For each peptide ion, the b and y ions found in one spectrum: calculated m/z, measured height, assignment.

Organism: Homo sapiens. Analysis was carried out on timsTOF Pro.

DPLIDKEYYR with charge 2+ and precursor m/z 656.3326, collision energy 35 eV
mz=326.1711 int=100 [b3]
mz=630.2882 int=20 [y4]
mz=758.3832 int=65 [y5]
mz=873.4101 int=53 [y6]
mz=986.4942 int=52 [y7]

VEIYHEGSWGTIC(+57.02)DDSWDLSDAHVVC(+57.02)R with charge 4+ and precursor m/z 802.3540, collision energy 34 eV
mz=434.2180 int=46 [y3]
mz=533.2864 int=47 [y4]
mz=551.2536 int=68 [b9++]
mz=630.2882 int=100 [b11++]
mz=670.3453 int=32 [y5]
mz=679.3195 int=80 [y11++]
mz=722.8355 int=15 [y12++]
mz=741.3824 int=37 [y6]
mz=837.8625 int=40 [y14++]
mz=856.4094 int=49 [y7]
mz=915.4207 int=52 [b8]
mz=917.8778 int=64 [y15++]
mz=943.4414 int=35 [y8]
mz=974.4198 int=35 [y16++]
mz=1053.4543 int=35 [y18++]
mz=1171.5525 int=26 [y10]

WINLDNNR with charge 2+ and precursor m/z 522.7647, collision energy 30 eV
mz=289.1619 int=15 [y2]
mz=300.1707 int=11 [b2]
mz=403.2048 int=10 [y3]
mz=414.2136 int=10 [b3]
mz=518.2318 int=40 [y4]
mz=631.3158 int=14 [y5]
mz=745.3588 int=100 [y6]
mz=858.4428 int=32 [y7]
mz=870.4105 int=7 [b7]

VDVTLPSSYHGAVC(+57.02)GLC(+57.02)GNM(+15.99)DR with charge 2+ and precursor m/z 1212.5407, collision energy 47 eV
mz=415.2187 int=94 [b4]
mz=712.3876 int=100 [b7]
mz=768.2763 int=64 [y6]
mz=1099.5419 int=37 [b10]
mz=1268.5181 int=75 [y11]
mz=1656.8051 int=33 [b16]

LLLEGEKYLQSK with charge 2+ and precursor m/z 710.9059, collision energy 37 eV
mz=469.3021 int=62 [b4]
mz=475.2875 int=80 [y4]
mz=895.4883 int=65 [y7]
mz=946.5244 int=63 [b8]
mz=952.5098 int=100 [y8]
mz=1194.6365 int=24 [y10]
mz=1274.6991 int=34 [b11]

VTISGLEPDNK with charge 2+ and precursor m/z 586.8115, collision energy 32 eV
mz=376.1827 int=49 [y3]
mz=401.2395 int=100 [b4]
mz=473.2354 int=75 [y4]
mz=571.3450 int=28 [b6]
mz=602.2780 int=28 [y5]
mz=700.3876 int=32 [b7]
mz=772.3835 int=32 [y7]
mz=859.4156 int=23 [y8]
mz=972.4996 int=23 [y9]
mz=1073.5474 int=48 [y10]

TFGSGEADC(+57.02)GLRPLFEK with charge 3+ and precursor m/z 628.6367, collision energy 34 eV
mz=276.1554 int=48 [y2]
mz=423.2238 int=72 [y3]
mz=480.2873 int=89 [y8++]
mz=560.3026 int=72 [y9++]
mz=633.3607 int=95 [y5]
mz=653.3347 int=70 [y11++]
mz=717.8560 int=91 [y12++]
mz=746.3666 int=71 [y13++]
mz=789.4617 int=42 [y6]
mz=789.8827 int=75 [y14++]
mz=818.3934 int=100 [y15++]
mz=902.5458 int=38 [y7]
mz=959.5673 int=55 [y8]
mz=1119.5979 int=52 [y9]
mz=1234.6249 int=25 [y10]
mz=1305.6620 int=32 [y11]
mz=1434.7046 int=39 [y12]

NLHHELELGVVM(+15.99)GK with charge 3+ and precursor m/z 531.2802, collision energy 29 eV
mz=316.1510 int=100 [b5++]
mz=351.1697 int=59 [y3]
mz=365.1932 int=57 [b3]
mz=372.6930 int=89 [b6++]
mz=450.2381 int=58 [y4]
mz=502.2521 int=74 [b4]
mz=606.3279 int=49 [y6]
mz=631.2947 int=76 [b5]
mz=719.4120 int=57 [y7]
mz=723.3639 int=47 [b13++]
mz=739.3952 int=55 [y13++]
mz=744.3787 int=28 [b6]
mz=848.4546 int=62 [y8]
mz=873.4213 int=65 [b7]
mz=961.5387 int=54 [y9]
mz=1043.5269 int=61 [b9]

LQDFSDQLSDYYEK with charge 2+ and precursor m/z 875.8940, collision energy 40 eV
mz=357.1768 int=92 [b3]
mz=439.2187 int=67 [y3]
mz=591.2773 int=100 [b5]
mz=602.2820 int=49 [y4]
mz=706.3043 int=43 [b6]
mz=717.3090 int=97 [y5]
mz=804.3410 int=57 [y6]
mz=834.3629 int=81 [b7]
mz=917.4251 int=73 [y7]
mz=947.4469 int=68 [b8]
mz=1045.4836 int=36 [y8]
mz=1160.5106 int=44 [y9]
mz=1247.5426 int=33 [y10]
mz=1394.6111 int=76 [y11]
mz=1509.6379 int=68 [y12]

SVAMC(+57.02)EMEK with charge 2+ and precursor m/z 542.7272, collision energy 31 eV
mz=258.1448 int=61 [b3]
mz=407.1959 int=100 [y3]
mz=696.2691 int=71 [y5]
mz=827.3096 int=76 [y6]
mz=898.3467 int=25 [y7]
mz=997.4152 int=63 [y8]